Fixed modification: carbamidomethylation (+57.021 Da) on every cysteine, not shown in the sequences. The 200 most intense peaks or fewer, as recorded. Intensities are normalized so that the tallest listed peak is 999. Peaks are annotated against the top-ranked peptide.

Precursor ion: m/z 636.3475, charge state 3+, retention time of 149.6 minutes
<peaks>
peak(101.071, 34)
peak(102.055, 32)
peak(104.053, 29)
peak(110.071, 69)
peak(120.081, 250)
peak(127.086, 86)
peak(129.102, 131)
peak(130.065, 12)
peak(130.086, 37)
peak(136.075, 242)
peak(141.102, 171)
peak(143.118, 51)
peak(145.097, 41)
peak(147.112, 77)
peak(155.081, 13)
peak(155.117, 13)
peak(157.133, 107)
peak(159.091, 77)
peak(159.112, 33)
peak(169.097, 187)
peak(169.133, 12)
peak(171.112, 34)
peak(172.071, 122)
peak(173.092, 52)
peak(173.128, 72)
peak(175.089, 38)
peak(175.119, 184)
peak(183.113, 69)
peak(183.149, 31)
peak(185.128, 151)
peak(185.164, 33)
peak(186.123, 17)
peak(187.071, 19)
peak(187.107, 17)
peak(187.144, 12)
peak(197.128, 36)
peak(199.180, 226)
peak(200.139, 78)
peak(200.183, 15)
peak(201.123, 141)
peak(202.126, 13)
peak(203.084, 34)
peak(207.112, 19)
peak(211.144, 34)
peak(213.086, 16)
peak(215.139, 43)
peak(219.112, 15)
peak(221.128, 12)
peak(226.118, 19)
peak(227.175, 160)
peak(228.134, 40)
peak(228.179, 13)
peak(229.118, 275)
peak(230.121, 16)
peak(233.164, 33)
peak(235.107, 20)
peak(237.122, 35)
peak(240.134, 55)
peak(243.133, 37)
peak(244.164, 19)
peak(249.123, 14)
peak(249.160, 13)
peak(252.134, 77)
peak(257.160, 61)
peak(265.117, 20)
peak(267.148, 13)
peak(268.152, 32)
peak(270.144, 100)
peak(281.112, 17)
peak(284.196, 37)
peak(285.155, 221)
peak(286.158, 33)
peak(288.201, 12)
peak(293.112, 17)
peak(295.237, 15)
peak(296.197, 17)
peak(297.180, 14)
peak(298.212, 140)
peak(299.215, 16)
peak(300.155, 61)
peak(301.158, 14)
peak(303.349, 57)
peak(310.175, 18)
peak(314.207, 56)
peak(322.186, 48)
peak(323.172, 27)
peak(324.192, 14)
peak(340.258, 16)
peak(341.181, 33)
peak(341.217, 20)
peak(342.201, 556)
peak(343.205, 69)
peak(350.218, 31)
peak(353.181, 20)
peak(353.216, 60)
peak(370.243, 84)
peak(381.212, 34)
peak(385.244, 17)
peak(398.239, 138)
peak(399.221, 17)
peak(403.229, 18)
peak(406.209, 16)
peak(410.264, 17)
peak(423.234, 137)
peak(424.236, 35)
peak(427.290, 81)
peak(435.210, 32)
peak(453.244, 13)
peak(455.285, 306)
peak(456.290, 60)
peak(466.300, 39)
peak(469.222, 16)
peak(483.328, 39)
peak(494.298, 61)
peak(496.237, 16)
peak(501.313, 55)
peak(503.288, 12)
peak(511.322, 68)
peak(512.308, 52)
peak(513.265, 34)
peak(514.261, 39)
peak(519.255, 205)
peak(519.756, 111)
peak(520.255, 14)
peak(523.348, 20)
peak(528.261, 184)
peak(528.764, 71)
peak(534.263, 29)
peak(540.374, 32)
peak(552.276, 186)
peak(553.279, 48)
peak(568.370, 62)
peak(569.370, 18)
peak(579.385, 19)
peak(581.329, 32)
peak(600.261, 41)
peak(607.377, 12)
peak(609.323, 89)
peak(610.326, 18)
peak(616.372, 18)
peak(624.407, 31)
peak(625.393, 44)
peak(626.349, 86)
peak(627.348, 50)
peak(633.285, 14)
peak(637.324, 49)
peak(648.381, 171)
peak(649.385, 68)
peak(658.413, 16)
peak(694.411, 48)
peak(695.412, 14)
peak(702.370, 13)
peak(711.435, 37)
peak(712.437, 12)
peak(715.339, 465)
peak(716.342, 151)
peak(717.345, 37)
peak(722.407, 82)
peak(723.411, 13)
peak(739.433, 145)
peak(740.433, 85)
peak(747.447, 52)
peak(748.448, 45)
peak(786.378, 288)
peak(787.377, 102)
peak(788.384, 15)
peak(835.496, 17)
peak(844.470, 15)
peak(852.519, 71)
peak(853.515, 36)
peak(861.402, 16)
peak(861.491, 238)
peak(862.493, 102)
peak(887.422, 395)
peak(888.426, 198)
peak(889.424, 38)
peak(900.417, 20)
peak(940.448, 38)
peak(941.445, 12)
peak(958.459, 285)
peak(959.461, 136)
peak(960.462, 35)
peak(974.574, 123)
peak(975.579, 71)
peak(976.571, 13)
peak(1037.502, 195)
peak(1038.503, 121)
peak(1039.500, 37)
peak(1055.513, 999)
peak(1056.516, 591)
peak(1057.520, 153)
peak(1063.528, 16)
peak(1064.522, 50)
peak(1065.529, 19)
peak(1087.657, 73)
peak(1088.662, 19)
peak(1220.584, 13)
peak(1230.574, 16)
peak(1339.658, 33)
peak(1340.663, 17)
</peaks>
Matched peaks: 175.12 (y1 +R) | 322.19 (y2 +F) | 423.23 (y3 +T) | 552.28 (y4 +E) | 715.34 (y5 +Y) | 786.38 (y6 +A) | 887.42 (y7 +T) | 958.46 (y8 +A) | 1055.51 (y9 +P) | 528.26 (y9^2) | 1339.66 (y12 +GNI) | 229.12 (b2 +ID) | 342.20 (b3 +I) | 455.29 (b4 +L) | 568.37 (b5 +I) | 625.39 (b6 +G) | 739.43 (b7 +N) | 852.52 (b8 +I) | 406.21 (y3-17) | 534.26 (y4-18) | 435.21 (y7-18^2) | 940.45 (y8-18) | 1037.50 (y9-18) | 519.26 (y9-18^2) | 324.19 (b3-18) | 607.38 (b6-18) | 722.41 (b7-17) | 835.50 (b8-17) | 201.12 (a2) | 314.21 (a3) | 427.29 (a4) | 540.37 (a5) | 711.44 (a7) | 141.10 (PA-28 internal) | 143.12 (IG-28 internal) | 145.10 (AT-28 internal) | 155.08 (AT-18 internal) | 169.10 (PA internal) | 171.11 (IG internal) | 172.07 (GN internal) | 173.09 (AT internal) | 183.15 (IP-28 internal) | 199.18 (IL-28 internal) | 200.14 (NI-28 internal) | 207.11 (AY-28 internal) | 211.14 (IP internal) | 221.13 (TF-28 internal) | 227.18 (IL internal) | 228.13 (NI internal) | 235.11 (AY internal) | 249.12 (TF internal) | 252.13 (PAT-18 internal) | 265.12 (YE-28 internal) | 270.14 (PAT internal) | 284.20 (LIG internal) | 285.16 (IGN internal) | 293.11 (YE internal) | 340.26 (ILI internal) | 341.18 (PATA internal) | 398.24 (LIGN internal) | 633.29 (PATAYE internal) | 102.06 (imm. E) | 120.08 (imm. F) | 136.08 (imm. Y) | 200.18 (IL-28 internal iso1) | 202.13 (a2 iso1) | 228.18 (IL internal iso1) | 230.12 (b2 iso1) | 286.16 (IGN internal iso1) | 343.21 (b3 iso1) | 424.24 (y3 iso1) | 456.29 (b4 iso1) | 519.76 (y9-18^2 iso1) | 520.26 (y9-18^2 iso2) | 528.76 (y9^2 iso1) | 553.28 (y4 iso1) | 569.37 (b5 iso1) | 712.44 (a7 iso1) | 716.34 (y5 iso1) | 717.35 (y5 iso2) | 723.41 (b7-17 iso1) | 740.43 (b7 iso1) | 787.38 (y6 iso1) | 788.38 (y6 iso2) | 853.52 (b8 iso1) | 888.43 (y7 iso1) | 889.42 (y7 iso2) | 941.45 (y8-18 iso1) | 959.46 (y8 iso1) | 960.46 (y8 iso2) | 1038.50 (y9-18 iso1) | 1039.50 (y9-18 iso2) | 1056.52 (y9 iso1) | 1057.52 (y9 iso2) | 1340.66 (y12 iso1)
Sequence: IDILIGNIPATAYETFR
Reliability: 99%
Modified residues: none
Chemical formula: C88H139N21O26
Precursor error: +0.3 ppm
Intensity explained: 70%
Bonds covered: 15 of 16
Precursor neutral mass: 1906.021 Da
Residues the ladder does not order: I1-D2

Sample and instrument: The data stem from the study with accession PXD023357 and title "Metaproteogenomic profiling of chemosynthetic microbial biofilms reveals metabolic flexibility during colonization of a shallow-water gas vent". Sample conditions: organism: microbial mat metagenome (Epsilon- and Gammaproteobacteria); material: filamentous microbial biofilm; setting: shallow-water marine gas vent, about 3 m depth; extract: total protein, Laemmli buffer and urea, in-gel trypsin digest; method: label-free nanoLC-MS/MS, C18, Q Exactive HF, data-dependent acquisition. Cleaved with trypsin.